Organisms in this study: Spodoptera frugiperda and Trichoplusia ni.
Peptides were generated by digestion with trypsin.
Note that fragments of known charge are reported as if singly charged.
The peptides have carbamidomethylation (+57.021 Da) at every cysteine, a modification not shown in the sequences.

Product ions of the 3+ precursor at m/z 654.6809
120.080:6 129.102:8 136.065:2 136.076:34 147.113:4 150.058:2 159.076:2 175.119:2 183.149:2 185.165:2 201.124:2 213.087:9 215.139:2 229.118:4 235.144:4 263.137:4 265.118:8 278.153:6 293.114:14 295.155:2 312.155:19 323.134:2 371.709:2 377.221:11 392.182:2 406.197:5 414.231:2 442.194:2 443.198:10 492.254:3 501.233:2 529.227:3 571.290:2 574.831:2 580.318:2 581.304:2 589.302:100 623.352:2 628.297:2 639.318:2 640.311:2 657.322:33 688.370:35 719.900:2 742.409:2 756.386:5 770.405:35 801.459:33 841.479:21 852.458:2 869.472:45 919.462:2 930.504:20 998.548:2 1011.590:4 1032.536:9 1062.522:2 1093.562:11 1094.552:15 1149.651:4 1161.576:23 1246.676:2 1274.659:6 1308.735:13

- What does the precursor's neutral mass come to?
  Take the m/z, subtract 1.00728, multiply what remains by 3, and you get 1961.021 Da.

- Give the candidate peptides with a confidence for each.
  #1 LKGDQDIVYELVPDVMK | 99%

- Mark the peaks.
  147.113 y1; 278.153 y2; 377.221 y3; 492.254 y4; 589.302 y5; 295.155 y5(2+); 688.370 y6; 801.459 y7; 930.504 y8; 1093.562 y9; 414.231 b4; 657.322 b6; 770.405 b7; 869.472 b8; 1032.536 b9; 1161.576 b10; 1274.659 b11; 129.102 y1-18; 571.290 y5-18; 263.137 b5-17(2+); 639.318 b6-18; 852.458 b8-17; 742.409 a7; 841.479 a8; 1246.676 a11; 201.124 int. DI-28; 213.087 int. PD; 229.118 int. DI; 265.118 int. YE-28; 293.114 int. YE; 312.155 int. VPD; 392.182 int. VYE; 406.197 int. YEL; 443.198 int. PDVM; 136.076 Imm-Y